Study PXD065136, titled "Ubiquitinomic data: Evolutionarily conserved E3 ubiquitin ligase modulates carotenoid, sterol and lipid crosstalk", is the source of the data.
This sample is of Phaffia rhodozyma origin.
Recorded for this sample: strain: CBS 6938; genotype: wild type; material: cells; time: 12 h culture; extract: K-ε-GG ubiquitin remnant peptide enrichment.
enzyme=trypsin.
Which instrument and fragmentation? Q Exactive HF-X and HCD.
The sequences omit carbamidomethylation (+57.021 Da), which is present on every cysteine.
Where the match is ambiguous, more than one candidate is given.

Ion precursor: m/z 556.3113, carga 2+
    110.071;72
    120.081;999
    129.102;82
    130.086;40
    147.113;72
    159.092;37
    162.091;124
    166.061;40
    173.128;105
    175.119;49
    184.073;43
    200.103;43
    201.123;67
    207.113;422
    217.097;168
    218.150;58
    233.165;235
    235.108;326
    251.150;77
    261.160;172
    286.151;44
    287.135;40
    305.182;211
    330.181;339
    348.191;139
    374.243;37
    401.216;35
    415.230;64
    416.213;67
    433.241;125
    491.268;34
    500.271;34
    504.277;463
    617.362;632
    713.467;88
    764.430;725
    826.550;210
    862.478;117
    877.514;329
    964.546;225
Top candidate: FSLFLAQSAK
Assignment confidence: 0.99
Precursor mass error: +0.6 ppm | Matched intensity: 85% | Bond coverage: 9 of 9 | Protein: Small ribosomal subunit protein uS5 (rps2, Q9C1U8) | Organism: Phaffia rhodozyma | Specificity: one end was not made by the enzyme | Order not shown by the fragments: none
Fragment assignments: immonium F = 120.08, y7 = 764.43, y6 = 617.36, y5 = 504.28, a2 = 207.11, b3-H2O = 330.18, y8 = 877.51, b2 = 235.11, LF-CO internal = 233.17, y9 = 964.55, y3 = 305.18, LF internal = 261.16, b2-H2O = 217.10, b3 = 348.19, y4 = 433.24, y1-H2O = 129.10, y1 = 147.11, y2-NH3 = 201.12, y4-NH3 = 416.21, y4-H2O = 415.23, y2 = 218.15, AQ internal = 200.10, AQS internal = 287.14, y1-NH3 = 130.09, LFL internal = 374.24